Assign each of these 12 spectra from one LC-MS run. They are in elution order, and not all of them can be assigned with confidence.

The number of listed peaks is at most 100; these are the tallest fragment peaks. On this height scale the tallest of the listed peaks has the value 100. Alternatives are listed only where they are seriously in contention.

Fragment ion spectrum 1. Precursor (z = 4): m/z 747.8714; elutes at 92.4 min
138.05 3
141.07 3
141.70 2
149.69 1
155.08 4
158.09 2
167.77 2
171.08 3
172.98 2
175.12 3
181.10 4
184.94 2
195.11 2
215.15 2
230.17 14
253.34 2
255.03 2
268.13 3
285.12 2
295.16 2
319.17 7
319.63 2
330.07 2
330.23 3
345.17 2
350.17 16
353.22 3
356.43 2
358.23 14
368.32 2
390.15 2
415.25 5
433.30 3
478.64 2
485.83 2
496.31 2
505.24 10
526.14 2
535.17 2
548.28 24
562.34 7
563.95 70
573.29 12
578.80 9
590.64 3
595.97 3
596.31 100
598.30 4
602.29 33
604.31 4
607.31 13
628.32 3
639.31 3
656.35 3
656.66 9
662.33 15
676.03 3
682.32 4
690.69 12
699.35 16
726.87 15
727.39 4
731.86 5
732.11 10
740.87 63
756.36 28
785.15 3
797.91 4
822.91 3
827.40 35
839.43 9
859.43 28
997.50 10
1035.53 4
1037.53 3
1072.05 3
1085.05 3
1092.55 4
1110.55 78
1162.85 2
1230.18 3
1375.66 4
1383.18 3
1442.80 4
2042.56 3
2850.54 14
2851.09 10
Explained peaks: 175.12: y1, 319.17: y3, 505.24: y5, 602.29: y6, 699.35: y7, 350.17: y7^2, 756.36: y8, 827.40: y9, 997.50: y11, 1110.55: y12, 604.31: y13^2, 358.23: b1, 415.25: b2, 656.35: b5, 727.39: b6, 578.80: b10^2, 607.31: b11^2, 740.87: b14^2, 158.09: y1-NH3, 682.32: y7-NH3, 1092.55: y12-H2O, 598.30: b11-H2O^2, 731.86: b14-H2O^2, 330.23: a1, 155.08: GP internal, 171.08: P(+15.99)G internal, 195.11: PP internal, 268.13: GPP(+15.99) internal, 230.17: tag ion
Putative peptide: (+229.16)-QGPSGASGERGPP(+15.99)GPM(+15.99)GPP(+15.99)GLAGPPGESGR
Certainty: 30%
Other possibilities: (+229.16)-QGPSGASGERGPP(+15.99)GP(+15.99)MGPP(+15.99)GLAGPPGESGR [5%]
Same sequence; the site is what is uncertain.
Precursor neutral mass: 2987.456 Da

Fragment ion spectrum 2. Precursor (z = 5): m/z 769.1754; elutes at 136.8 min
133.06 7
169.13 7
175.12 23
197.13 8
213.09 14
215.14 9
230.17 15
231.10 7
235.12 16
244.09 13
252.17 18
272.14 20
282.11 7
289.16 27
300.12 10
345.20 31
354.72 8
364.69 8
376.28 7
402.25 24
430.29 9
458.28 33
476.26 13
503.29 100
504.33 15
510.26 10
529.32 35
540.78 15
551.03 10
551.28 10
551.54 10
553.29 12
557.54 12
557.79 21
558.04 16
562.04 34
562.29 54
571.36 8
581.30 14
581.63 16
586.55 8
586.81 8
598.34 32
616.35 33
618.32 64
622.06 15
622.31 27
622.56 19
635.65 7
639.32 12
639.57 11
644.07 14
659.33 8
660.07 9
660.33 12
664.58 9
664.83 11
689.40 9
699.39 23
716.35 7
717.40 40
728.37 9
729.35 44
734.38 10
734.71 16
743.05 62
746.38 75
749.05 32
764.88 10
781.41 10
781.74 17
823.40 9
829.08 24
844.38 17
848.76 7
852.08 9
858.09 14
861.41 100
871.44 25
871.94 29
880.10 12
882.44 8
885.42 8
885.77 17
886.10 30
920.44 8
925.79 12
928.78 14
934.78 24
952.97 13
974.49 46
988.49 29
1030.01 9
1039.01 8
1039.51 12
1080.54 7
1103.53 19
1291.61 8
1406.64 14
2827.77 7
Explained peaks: 175.12: y1, 289.16: y2, 402.25: y3, 503.29: y4, 618.32: y5, 746.38: y6, 861.41: y7, 974.49: y8, 1103.53: y9, 1291.61: y11, 1406.64: y12, 345.20: b1, 458.28: b2, 529.32: b3, 616.35: b4, 717.40: b5, 476.26: b7^2, 540.78: b8^2, 871.44: b13^2, 581.30: b13^3, 952.97: b14^2, 635.65: b14^3, 988.49: b15^2, 659.33: b15^3, 1039.01: b16^2, 272.14: y2-NH3, 728.37: y6-H2O, 729.35: y6-NH3, 364.69: y6-H2O^2, 844.38: y7-NH3, 598.34: b4-H2O, 699.39: b5-H2O, 1030.01: b16-H2O^2, 430.29: a2, 689.40: a5, 197.13: TI-H2O internal, 213.09: PD internal, 215.14: TI internal, 231.10: TE internal, 235.12: PH internal, 244.09: DQ internal, 282.11: PDS-H2O internal, 300.12: PDS internal, 230.17: tag ion, 581.63: b13^3+i, 871.94: b13^2+i, 1039.51: b16^2+i
Putative peptide: (+229.16)-DIASTPHELYRNDYATM(+15.99)LPDSTEIDQDTINR with an M+2 precursor
Certainty: 80%
Other possibilities: (+229.16)-DIASTPHELYRNDYATMLP(+15.99)DSTEIDQDTINR with an M+2 precursor [15%]
Same sequence; the site is what is uncertain.
Precursor neutral mass: 3840.841 Da (M+2 peak)

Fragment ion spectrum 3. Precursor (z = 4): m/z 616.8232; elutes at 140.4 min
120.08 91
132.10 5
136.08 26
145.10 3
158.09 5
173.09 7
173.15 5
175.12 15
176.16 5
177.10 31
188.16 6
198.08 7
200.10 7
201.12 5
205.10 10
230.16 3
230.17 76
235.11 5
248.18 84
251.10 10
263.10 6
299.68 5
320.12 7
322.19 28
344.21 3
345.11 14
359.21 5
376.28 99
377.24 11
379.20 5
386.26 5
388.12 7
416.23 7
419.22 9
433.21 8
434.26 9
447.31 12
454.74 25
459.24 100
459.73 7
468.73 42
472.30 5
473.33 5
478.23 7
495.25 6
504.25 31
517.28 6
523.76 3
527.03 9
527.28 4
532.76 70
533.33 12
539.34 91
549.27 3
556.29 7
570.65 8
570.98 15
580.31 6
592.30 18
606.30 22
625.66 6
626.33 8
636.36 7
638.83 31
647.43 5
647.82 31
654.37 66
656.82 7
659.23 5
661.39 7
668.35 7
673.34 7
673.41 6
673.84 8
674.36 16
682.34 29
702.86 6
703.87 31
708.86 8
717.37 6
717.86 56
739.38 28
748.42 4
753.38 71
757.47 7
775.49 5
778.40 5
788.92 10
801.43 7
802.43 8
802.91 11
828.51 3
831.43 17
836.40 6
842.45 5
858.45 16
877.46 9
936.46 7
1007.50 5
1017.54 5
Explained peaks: 376.28: y1, 539.34: y2, 654.37: y3, 801.43: y4, 858.45: y5, 377.24: b1, 434.26: b2, 533.33: b3, 661.39: b4, 748.42: b5, 877.46: b6, 517.28: b7^2, 638.83: b9^2, 682.34: b10^2, 717.86: b11^2, 753.38: b12^2, 802.91: b13^2, 831.43: b14^2, 636.36: y3-H2O, 673.34: b10-H2O^2, 708.86: b11-H2O^2, 177.10: GF-CO internal, 205.10: GF internal, 235.11: FD-CO internal, 263.10: FD internal, 320.12: GFD internal, 120.08: Imm-F, 136.08: Imm-Y, 230.17: tag ion, 673.84: b10-H2O^2+i, 802.43: y4+i
Putative peptide: (+229.16)-FGVQSERQDSAAVGFDYK(+229.16) with an M+2 precursor
Certainty: 99%
Precursor neutral mass: 2463.264 Da (M+2 peak)

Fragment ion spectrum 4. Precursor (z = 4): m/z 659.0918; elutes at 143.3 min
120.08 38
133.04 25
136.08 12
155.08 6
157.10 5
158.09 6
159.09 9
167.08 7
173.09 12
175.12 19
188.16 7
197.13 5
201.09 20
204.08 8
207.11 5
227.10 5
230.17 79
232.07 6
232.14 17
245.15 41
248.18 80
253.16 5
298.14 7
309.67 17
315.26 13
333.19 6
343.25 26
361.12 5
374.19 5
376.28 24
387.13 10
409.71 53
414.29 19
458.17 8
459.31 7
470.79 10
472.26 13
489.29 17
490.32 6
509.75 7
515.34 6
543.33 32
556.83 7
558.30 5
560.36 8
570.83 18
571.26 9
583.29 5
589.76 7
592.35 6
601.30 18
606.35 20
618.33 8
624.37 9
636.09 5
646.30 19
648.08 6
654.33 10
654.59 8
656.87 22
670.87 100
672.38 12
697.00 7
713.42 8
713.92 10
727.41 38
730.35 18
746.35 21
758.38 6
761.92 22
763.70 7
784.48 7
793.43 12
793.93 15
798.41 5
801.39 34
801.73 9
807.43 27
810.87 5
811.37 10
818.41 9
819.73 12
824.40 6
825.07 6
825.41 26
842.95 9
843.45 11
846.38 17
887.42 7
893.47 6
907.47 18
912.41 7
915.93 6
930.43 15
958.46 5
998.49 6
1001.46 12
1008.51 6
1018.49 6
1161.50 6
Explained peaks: 175.12: y1, 232.14: y2, 489.29: y4, 245.15: y4^2, 618.33: y5, 309.67: y5^2, 374.19: y6^2, 818.41: y7, 409.71: y7^2, 1018.49: y9, 509.75: y9^2, 589.76: y10^2, 646.30: y11^2, 746.35: y13^2, 810.87: y14^2, 846.38: y15^2, 697.00: y18^3, 763.70: y20^3, 343.25: b1, 414.29: b2, 543.33: b3, 784.48: b5, 470.79: b6^2, 570.83: b8^2, 606.35: b9^2, 670.87: b10^2, 727.41: b11^2, 807.43: b12^2, 842.95: b13^2, 907.47: b14^2, 158.09: y1-NH3, 472.26: y4-NH3, 601.30: y5-NH3, 730.35: y6-NH3, 801.39: y7-NH3, 930.43: y8-NH3, 1001.46: y9-NH3, 1161.50: y10-NH3, 915.93: y16-NH3^2, 315.26: a1, 515.34: a3, 173.09: AE-CO internal, 201.09: AE internal, 204.08: C(+57.02)A-CO internal, 232.07: C(+57.02)A internal, 361.12: C(+57.02)AE internal, 133.04: Imm-C(cam), 230.17: tag ion, 811.37: y14^2+i, 843.45: b13^2+i
Putative peptide: (+229.16)-LAEQLRAEAELC(+57.02)AEAEETRGR with an M+2 precursor
Certainty: 99%
Precursor neutral mass: 2632.338 Da (M+2 peak)

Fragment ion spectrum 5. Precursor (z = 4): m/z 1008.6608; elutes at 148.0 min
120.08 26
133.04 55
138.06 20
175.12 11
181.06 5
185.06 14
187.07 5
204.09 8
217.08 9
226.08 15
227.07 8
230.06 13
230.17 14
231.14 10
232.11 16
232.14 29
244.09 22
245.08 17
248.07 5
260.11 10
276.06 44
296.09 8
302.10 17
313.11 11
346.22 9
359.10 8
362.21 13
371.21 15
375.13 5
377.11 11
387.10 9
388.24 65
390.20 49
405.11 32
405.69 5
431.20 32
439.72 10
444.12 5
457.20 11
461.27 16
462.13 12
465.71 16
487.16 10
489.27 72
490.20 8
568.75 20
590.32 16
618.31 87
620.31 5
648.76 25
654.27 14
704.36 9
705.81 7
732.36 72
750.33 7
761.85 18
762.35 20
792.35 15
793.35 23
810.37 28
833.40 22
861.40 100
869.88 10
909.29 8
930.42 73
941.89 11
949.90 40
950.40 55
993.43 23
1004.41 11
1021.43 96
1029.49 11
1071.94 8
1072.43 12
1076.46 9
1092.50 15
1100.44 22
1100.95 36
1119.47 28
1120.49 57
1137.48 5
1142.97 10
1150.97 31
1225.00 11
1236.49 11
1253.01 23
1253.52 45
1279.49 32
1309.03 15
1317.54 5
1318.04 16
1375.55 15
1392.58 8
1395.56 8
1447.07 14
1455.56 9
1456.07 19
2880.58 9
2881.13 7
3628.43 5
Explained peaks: 175.12: y1, 232.14: y2, 388.24: y3, 810.37: y6, 405.69: y6^2, 568.75: y9^2, 648.76: y10^2, 761.85: y12^2, 869.88: y14^2, 949.90: y15^2, 1071.94: y17^2, 1100.44: y18^2, 1150.97: y19^2, 1253.01: y21^2, 1317.54: y22^2, 390.20: b1, 489.27: b2, 618.31: b3, 732.36: b4, 861.40: b5, 1021.43: b6, 1120.49: b7, 1395.56: b9, 371.21: y3-NH3, 792.35: y6-H2O, 793.35: y6-NH3, 1119.47: y9-NH3, 1279.49: y10-NH3, 1392.58: y11-NH3, 1309.03: y22-NH3^2, 1004.41: b6-NH3, 362.21: a1, 461.27: a2, 590.32: a3, 704.36: a4, 833.40: a5, 993.43: a6, 1092.50: a7, 187.07: EG internal, 217.08: SE internal, 226.08: EN-H2O internal, 227.07: DE-H2O internal, 230.06: C(+57.02)S-H2O internal, 232.11: C(+57.02)V-CO internal, 244.09: EN internal, 245.08: DE internal, 248.07: C(+57.02)S internal, 260.11: C(+57.02)V internal, 276.06: C(+57.02)D internal, 302.10: DEG internal, 359.10: C(+57.02)SE-H2O internal, 375.13: VC(+57.02)D internal, 377.11: C(+57.02)SE internal, 387.10: C(+57.02)DE-H2O internal, 405.11: C(+57.02)DE internal, 462.13: C(+57.02)DEG internal, 487.16: C(+57.02)PND internal, 490.20: C(+57.02)SEL internal, 120.08: Imm-F, 133.04: Imm-C(cam), 230.17: tag ion, 762.35: y12^2+i, 950.40: y15^2+i, 1072.43: y17^2+i, 1100.95: y18^2+i, 1253.52: y21^2+i, 1318.04: y22^2+i
Putative peptide: (+229.16)-C(+57.02)VENEC(+57.02)VC(+57.02)DEGFTGEDC(+57.02)SELIC(+57.02)PNDC(+57.02)FDRGR with an M+3 precursor
Certainty: 99%
Precursor neutral mass: 4030.614 Da (M+3 peak)

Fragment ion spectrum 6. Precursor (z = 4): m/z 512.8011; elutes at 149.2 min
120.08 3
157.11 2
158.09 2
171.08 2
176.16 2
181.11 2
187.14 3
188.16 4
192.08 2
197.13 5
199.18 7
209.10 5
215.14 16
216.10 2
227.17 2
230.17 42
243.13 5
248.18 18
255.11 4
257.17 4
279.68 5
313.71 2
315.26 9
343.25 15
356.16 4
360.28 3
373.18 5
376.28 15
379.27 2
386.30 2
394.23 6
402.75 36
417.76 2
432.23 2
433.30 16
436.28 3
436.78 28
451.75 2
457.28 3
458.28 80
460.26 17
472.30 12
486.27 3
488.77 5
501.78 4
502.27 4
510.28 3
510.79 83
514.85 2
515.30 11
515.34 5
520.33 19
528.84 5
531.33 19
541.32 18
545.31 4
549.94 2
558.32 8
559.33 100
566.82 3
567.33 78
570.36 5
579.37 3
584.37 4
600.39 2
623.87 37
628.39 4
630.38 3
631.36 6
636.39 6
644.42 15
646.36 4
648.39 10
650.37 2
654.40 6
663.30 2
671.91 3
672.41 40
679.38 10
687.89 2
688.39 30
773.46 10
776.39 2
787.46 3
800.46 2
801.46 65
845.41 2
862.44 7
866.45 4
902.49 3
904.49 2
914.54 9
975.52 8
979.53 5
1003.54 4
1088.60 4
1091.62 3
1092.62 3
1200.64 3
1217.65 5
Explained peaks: 376.28: y1, 433.30: y2, 520.33: y3, 648.39: y4, 402.75: y5^2, 460.26: y6^2, 510.79: y7^2, 567.33: y8^2, 623.87: y9^2, 688.39: y10^2, 343.25: b1, 458.28: b2, 559.33: b3, 672.41: b4, 801.46: b5, 914.54: b6, 630.38: y4-H2O, 631.36: y4-NH3, 787.46: y5-NH3, 394.23: y5-NH3^2, 902.49: y6-NH3, 451.75: y6-NH3^2, 1003.54: y7-NH3, 501.78: y7-H2O^2, 502.27: y7-NH3^2, 558.32: y8-H2O^2, 679.38: y10-H2O^2, 541.32: b3-H2O, 654.40: b4-H2O, 315.26: a1, 531.33: a3, 644.42: a4, 773.46: a5, 187.14: TI-CO internal, 197.13: TI-H2O internal, 199.18: II-CO internal, 215.14: TI internal, 216.10: QS internal, 227.17: II internal, 243.13: IE internal, 373.18: TDR internal, 486.27: ITDR internal, 230.17: tag ion
Putative peptide: (+229.16)-IDTIEIITDRQSGK(+229.16) with an M+1 precursor
Certainty: 99%
Precursor neutral mass: 2047.175 Da (M+1 peak)

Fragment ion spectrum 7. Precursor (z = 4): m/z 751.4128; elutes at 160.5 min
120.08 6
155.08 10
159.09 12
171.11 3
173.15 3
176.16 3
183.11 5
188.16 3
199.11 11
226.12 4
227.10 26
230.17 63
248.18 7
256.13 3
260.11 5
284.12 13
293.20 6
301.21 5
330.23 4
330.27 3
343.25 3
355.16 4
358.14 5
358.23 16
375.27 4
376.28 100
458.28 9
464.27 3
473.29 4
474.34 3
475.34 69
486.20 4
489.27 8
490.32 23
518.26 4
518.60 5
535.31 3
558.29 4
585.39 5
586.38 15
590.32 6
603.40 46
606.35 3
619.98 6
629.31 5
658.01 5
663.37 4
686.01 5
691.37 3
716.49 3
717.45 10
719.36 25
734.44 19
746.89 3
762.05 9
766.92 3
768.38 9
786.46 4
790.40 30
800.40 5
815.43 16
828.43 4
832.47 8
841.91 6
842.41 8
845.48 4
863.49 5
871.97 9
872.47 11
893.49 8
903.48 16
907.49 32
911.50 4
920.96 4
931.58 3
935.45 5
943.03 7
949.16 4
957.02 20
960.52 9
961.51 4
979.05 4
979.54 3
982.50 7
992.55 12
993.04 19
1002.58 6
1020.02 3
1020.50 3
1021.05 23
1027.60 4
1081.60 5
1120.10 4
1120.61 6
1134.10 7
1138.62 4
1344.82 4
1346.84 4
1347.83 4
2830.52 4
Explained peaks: 376.28: y1, 475.34: y2, 603.40: y3, 734.44: y4, 863.49: y5, 358.23: b1, 489.27: b2, 590.32: b3, 719.36: b4, 790.40: b5, 903.48: b6, 815.43: b13^2, 871.97: b14^2, 907.49: b15^2, 957.02: b16^2, 992.55: b17^2, 1021.05: b18^2, 1134.10: b20^2, 585.39: y3-H2O, 586.38: y3-NH3, 845.48: y5-H2O, 330.23: a1, 691.37: a4, 155.08: GP internal, 171.11: IG internal, 199.11: PE-CO internal, 226.12: AGP internal, 227.10: PE internal, 260.11: MQ internal, 284.12: GPE internal, 355.16: AGPE internal, 358.14: PEM internal, 486.20: PEMQ internal, 230.17: tag ion, 872.47: b14^2+i, 993.04: b17^2+i
Putative peptide: (+229.16)-QMTEAIGPSTIRDLAVAGPEMQVK(+229.16) with an M+2 precursor
Certainty: 99%
Precursor neutral mass: 3001.622 Da (M+2 peak)

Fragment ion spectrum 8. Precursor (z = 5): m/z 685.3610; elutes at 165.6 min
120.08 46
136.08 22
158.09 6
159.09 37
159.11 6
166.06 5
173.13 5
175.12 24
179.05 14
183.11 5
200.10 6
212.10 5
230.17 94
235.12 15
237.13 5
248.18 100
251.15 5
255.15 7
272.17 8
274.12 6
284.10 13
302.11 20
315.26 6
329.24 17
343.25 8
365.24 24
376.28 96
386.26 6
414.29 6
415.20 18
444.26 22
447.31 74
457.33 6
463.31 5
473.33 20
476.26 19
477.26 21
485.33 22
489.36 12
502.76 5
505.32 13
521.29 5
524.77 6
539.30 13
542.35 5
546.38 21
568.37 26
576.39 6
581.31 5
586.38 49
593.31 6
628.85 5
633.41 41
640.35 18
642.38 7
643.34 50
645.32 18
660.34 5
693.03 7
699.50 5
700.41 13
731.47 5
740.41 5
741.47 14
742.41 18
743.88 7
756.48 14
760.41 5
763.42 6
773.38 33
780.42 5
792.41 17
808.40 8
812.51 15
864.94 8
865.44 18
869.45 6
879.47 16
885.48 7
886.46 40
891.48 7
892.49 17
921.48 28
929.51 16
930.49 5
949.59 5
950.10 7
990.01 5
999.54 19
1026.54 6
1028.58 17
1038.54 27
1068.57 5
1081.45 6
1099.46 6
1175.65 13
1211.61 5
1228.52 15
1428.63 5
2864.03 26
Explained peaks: 175.12: y1, 272.17: y2, 444.26: y4, 885.48: y8, 743.88: y13^2, 808.40: y14^2, 864.94: y15^2, 921.48: y16^2, 990.01: y17^2, 660.34: y17^3, 1038.54: y18^2, 329.24: b1, 386.26: b2, 485.33: b3, 586.38: b4, 756.48: b6, 879.47: b22^3, 158.09: y1-NH3, 255.15: y2-NH3, 568.37: b4-H2O, 457.33: a3, 230.17: tag ion, 865.44: y15^2+i
Putative peptide: (+229.16)-VGVTVAQTTMEPHLLEAC(+57.02)VRDVLNDTAPR with an M+1 precursor
Certainty: 98%
Precursor neutral mass: 3421.769 Da (M+1 peak)

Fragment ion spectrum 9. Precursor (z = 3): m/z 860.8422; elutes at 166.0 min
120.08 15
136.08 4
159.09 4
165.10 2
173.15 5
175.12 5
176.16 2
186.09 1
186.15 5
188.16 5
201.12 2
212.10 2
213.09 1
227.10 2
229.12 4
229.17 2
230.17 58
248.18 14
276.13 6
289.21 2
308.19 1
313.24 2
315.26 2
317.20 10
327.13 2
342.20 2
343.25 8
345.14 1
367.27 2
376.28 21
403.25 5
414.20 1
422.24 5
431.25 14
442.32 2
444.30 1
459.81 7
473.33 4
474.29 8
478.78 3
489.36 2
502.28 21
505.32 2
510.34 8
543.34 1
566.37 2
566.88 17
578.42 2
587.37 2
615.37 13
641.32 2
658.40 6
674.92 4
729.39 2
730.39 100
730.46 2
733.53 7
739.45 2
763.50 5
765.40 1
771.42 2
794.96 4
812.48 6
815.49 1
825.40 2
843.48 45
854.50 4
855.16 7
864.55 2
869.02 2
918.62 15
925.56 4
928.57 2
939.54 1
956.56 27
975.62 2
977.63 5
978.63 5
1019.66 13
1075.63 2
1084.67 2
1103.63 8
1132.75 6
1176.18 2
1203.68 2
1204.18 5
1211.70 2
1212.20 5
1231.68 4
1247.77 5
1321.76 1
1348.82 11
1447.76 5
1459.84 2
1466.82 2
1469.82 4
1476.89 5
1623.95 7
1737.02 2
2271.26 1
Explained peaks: 376.28: y1, 733.53: y2, 367.27: y2^2, 918.62: y4, 459.81: y4^2, 1019.66: y5, 510.34: y5^2, 1132.75: y6, 566.88: y6^2, 1247.77: y7, 1348.82: y8, 674.92: y8^2, 1476.89: y9, 1623.95: y10, 812.48: y10^2, 869.02: y11^2, 925.56: y12^2, 317.20: b1, 431.25: b2, 502.28: b3, 615.37: b4, 730.39: b5, 843.48: b6, 956.56: b7, 1103.63: b8, 1231.68: b9, 1447.76: b11, 939.54: b7-NH3, 289.21: a1, 403.25: a2, 474.29: a3, 587.37: a4, 815.49: a6, 928.57: a7, 1075.63: a8, 854.50: parent-H2O^3, 186.09: NA internal, 201.12: LD-CO internal, 229.12: LD internal, 276.13: FQ internal, 327.13: QTD-H2O internal, 342.20: LDI internal, 345.14: QTD internal, 414.20: NALD internal, 120.08: Imm-F, 230.17: tag ion
Putative peptide: (+229.16)-SNALDIIFQTDLTGQK(+229.16)K(+229.16) with an M+1 precursor
Certainty: 99%
Precursor neutral mass: 2579.505 Da (M+1 peak)

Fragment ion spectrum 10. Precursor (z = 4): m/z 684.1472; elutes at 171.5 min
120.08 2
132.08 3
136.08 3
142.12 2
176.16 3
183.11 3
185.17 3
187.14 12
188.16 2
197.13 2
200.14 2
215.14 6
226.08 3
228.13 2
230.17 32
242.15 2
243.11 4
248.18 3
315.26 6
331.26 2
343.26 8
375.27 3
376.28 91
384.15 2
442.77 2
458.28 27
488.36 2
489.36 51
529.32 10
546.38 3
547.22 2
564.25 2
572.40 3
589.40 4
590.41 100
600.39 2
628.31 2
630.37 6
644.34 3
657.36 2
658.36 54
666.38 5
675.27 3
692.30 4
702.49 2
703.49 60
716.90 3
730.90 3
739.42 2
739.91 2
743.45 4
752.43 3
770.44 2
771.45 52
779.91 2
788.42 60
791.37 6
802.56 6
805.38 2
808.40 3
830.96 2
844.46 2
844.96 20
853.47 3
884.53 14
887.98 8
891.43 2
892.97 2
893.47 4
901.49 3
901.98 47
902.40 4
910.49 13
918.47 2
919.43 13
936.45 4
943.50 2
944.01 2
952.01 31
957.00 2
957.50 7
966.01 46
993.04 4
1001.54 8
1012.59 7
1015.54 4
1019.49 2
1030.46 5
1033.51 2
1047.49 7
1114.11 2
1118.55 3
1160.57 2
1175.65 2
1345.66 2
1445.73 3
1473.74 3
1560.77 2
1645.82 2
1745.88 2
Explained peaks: 376.28: y1, 489.36: y2, 590.41: y3, 703.49: y4, 802.56: y5, 343.26: b1, 458.28: b2, 529.32: b3, 658.36: b4, 771.45: b5, 884.53: b6, 1012.59: b7, 1175.65: b8, 666.38: b9^2, 730.90: b10^2, 788.42: b11^2, 844.96: b12^2, 901.98: b13^2, 966.01: b14^2, 1015.54: b15^2, 572.40: y3-H2O, 779.91: b11-NH3^2, 892.97: b13-H2O^2, 893.47: b13-NH3^2, 957.00: b14-H2O^2, 957.50: b14-NH3^2, 1114.11: b17-NH3^2, 315.26: a1, 630.37: a4, 743.45: a5, 187.14: IT-CO internal, 197.13: IT-H2O internal, 200.14: LN-CO internal, 215.14: IT internal, 228.13: LN internal, 242.15: IQ internal, 243.11: NQ internal, 564.25: YRED internal, 136.08: Imm-Y, 230.17: tag ion
Putative peptide: (+229.16)-LDAELIQYREDLNQVITIK(+229.16) with an M+1 precursor
Certainty: 99%
Precursor neutral mass: 2732.560 Da (M+1 peak)

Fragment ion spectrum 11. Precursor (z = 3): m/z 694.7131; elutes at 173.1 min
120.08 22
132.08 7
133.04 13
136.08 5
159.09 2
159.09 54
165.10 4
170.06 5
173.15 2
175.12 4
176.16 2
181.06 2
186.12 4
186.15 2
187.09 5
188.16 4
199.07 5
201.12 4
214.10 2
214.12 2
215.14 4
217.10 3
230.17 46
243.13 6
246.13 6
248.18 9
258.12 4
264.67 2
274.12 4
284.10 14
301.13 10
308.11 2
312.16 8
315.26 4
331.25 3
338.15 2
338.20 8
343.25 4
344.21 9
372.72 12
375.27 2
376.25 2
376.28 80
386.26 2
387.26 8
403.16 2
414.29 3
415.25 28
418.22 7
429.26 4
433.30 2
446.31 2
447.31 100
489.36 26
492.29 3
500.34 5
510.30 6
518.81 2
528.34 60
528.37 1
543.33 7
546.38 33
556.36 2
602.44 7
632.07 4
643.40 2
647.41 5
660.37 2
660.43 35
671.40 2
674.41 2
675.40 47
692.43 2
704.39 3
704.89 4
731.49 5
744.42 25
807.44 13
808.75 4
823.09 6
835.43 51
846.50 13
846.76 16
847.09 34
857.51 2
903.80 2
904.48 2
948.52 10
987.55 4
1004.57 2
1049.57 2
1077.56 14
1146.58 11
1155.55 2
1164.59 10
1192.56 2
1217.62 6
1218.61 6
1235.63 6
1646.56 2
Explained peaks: 376.28: y1, 447.31: y2, 546.38: y3, 660.43: y4, 846.50: y5, 1004.57: y7, 344.21: b1, 415.25: b2, 528.34: b3, 675.40: b4, 835.43: b5, 948.52: b6, 1077.56: b7, 1164.59: b8, 1235.63: b9, 528.37: y3-H2O, 643.40: y4-NH3, 987.55: y7-NH3, 1146.58: b8-H2O, 1217.62: b9-H2O, 1218.61: b9-NH3, 387.26: a2, 500.34: a3, 647.41: a4, 807.44: a5, 1049.57: a7, 186.12: NV-CO internal, 214.12: NV internal, 215.14: LE-CO internal, 243.13: LE internal, 246.13: C(+57.02)L-CO internal, 258.12: AW internal, 274.12: C(+57.02)L internal, 301.13: WN internal, 308.11: FC(+57.02) internal, 403.16: C(+57.02)LE internal, 120.08: Imm-F, 133.04: Imm-C(cam), 159.09: Imm-W, 230.17: tag ion
Putative peptide: (+229.16)-NALFC(+57.02)LESAWNVAK(+229.16) with an M+1 precursor
Certainty: 99%
Precursor neutral mass: 2081.117 Da (M+1 peak)

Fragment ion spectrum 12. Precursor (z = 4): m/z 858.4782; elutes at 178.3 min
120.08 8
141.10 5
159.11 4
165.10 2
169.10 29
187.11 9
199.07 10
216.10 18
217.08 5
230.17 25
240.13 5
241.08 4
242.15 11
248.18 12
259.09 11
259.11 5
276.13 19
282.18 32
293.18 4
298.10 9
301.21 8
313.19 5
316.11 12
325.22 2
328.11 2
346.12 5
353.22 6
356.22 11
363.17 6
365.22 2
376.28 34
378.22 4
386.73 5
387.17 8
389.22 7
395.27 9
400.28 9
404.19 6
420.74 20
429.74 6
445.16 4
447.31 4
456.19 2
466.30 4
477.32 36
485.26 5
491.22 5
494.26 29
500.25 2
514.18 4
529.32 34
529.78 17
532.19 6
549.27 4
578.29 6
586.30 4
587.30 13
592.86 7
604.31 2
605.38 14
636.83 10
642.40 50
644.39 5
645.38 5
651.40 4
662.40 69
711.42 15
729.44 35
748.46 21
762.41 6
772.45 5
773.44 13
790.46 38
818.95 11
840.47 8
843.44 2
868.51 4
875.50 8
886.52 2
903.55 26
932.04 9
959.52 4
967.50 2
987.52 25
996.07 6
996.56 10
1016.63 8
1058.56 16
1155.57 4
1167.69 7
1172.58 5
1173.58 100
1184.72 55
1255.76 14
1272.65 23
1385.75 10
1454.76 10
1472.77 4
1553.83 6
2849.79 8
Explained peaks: 376.28: y1, 477.32: y2, 605.38: y3, 662.40: y4, 790.46: y5, 903.55: y6, 1016.63: y7, 1184.72: y9, 592.86: y9^2, 1255.76: y10, 886.52: y14^2, 301.21: b1, 400.28: b2, 529.32: b3, 642.40: b4, 729.44: b5, 987.52: b7, 1058.56: b8, 1173.58: b9, 1272.65: b10, 1385.75: b11, 1472.77: b12, 644.39: y4-H2O, 645.38: y4-NH3, 772.45: y5-H2O, 773.44: y5-NH3, 386.73: y5-H2O^2, 1167.69: y9-NH3, 711.42: b5-H2O, 840.47: b6-H2O, 1155.57: b9-H2O, 1454.76: b12-H2O, 1553.83: b13-H2O, 141.10: AP-CO internal, 159.11: SV-CO internal, 169.10: AP internal, 187.11: SV internal, 199.07: SE-H2O internal, 216.10: SQ internal, 217.08: SE internal, 240.13: APA internal, 241.08: EE-H2O internal, 242.15: QL internal, 259.09: EE internal, 276.13: QF internal, 282.18: LAP internal, 298.10: EAD-H2O internal, 313.19: QLA internal, 316.11: EAD internal, 328.11: SEE-H2O internal, 346.12: SEE internal, 353.22: LAPA internal, 363.17: SQF internal, 389.22: FQL internal, 395.27: PAIL internal, 404.19: QFQ internal, 445.16: EEAD internal, 491.22: SQFQ internal, 120.08: Imm-F, 230.17: tag ion
Putative peptide: (+229.16)-AVELSEEADVLSVSQFQLAPAILQGQTK(+229.16) with an M+1 precursor
Certainty: 98%
Precursor neutral mass: 3429.884 Da (M+1 peak)

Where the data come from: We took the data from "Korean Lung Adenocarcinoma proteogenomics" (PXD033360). Taxon: Homo sapiens. Digestion of the proteins employed trypsin. Mass spectrometer: Q Exactive. Fragmentation method: HCD.